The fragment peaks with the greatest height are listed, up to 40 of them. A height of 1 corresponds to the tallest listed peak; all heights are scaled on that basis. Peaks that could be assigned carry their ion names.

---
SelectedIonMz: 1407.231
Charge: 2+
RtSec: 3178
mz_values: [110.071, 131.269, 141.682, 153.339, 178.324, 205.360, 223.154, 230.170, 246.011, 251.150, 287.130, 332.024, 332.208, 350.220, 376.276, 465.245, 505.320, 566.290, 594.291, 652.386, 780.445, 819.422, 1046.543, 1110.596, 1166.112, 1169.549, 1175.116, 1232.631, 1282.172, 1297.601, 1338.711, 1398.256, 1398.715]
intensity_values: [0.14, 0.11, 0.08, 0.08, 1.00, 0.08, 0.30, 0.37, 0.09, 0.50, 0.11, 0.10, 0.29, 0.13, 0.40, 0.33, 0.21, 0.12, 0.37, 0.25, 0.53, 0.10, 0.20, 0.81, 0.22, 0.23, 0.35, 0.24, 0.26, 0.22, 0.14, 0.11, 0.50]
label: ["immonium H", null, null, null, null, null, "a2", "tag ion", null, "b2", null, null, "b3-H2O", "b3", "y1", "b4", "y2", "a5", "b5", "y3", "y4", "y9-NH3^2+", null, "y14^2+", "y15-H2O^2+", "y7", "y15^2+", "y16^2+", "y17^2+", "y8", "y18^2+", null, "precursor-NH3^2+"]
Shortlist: {"HLVDEPQNLIK[+229.1629]QNC[+57.0215]DQFEK[+229.1629]": "99%"}
Elemental formula: C117[13C]8H199N31[15N]2O38S
Explained intensity: 78%
Bond coverage: 11 of 18
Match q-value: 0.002
From protein: Albumin (ALB, P02769)
Position in protein: 402-420
Observed mass: 2812.447 Da
Order not shown by the fragments: P6-K11, N13-D15

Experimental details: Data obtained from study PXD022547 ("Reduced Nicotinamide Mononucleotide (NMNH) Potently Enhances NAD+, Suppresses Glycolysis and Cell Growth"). Biological source: Homo sapiens. Sample details: material: cultured cells. Digestion enzyme: trypsin. The measurements used Orbitrap Fusion Lumos as the mass spectrometer and HCD for fragmentation.